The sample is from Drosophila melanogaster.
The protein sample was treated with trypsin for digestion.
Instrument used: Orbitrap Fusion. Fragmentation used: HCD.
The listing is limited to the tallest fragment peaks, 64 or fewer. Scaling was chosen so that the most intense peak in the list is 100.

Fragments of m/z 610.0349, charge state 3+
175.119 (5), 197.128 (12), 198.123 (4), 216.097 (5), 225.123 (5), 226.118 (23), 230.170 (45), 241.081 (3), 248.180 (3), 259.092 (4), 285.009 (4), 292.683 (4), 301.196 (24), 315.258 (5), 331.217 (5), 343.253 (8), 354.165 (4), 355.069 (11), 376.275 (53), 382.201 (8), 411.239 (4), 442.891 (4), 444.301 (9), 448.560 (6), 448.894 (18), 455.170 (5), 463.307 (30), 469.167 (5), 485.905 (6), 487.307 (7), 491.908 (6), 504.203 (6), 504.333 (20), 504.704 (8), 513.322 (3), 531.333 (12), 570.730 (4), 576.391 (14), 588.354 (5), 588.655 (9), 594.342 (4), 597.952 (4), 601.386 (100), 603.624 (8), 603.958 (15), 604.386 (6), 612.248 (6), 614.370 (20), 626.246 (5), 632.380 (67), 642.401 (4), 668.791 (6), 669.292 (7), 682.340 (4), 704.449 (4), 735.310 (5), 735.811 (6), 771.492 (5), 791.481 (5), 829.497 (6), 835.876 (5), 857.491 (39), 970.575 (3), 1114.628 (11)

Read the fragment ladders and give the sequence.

Precursor (3+) at m/z 610.0349: neutral mass 1827.083 Da.

From the C-terminus, the y series, with water plus one proton (19.018) as its origin:
y1 376.275: +357.257 = K(+229.16)
y2 504.333: +128.058 = Q
y3 601.386: +97.053 = P
y5 771.492: +170.106 = a gap that could be A + V, or G + L/I
End of the y ladder to MH+: 1056.60 = a stretch of undetermined residues

From the N-terminus, the b series, with one proton (1.007) as its origin:
b1 331.217: +330.210 = T with the terminal +229.16
b2 444.301: +113.084 = L/I
b3 531.333: +87.032 = S
b4 632.380: +101.047 = T
b6 857.491: +225.111 = a gap that could be P + Q
b7 970.575: +113.084 = L/I
b9 1114.628: +144.053 = a gap that could be G + S

The complement of y 771.492 lies 87.03 from b 970.575: S
The complement of y 771.492 lies 57.02 from b 1114.628: G
The complement of y 601.386 lies 113.08 from b 1114.628: L/I

From these steps alone: [TMT6plex]-TLST{225.111}LSGLPQK[TMT6plex]. L = Leu or Ile.

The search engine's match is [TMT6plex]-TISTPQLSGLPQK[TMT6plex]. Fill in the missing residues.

PQ weighs 225.111, for the gap of 225.111.
The peptide's calculated mass is 1827.087 Da.

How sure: confident
Interpreted peaks: 198.123 (internal-PQ-CO), 226.118 (internal-PQ), 230.170 (whole tag), 292.683 (y3-NH3++), 301.196 (y3++), 331.217 (b1), 376.275 (y1), 444.301 (b2), 487.307 (y2-NH3), 504.333 (y2), 513.322 (b3-H2O), 531.333 (b3), 601.386 (y3), 604.386 (a4), 614.370 (b4-H2O), 632.380 (b4), 771.492 (y5), 829.497 (a6), 857.491 (b6), 970.575 (b7), 1114.628 (b9)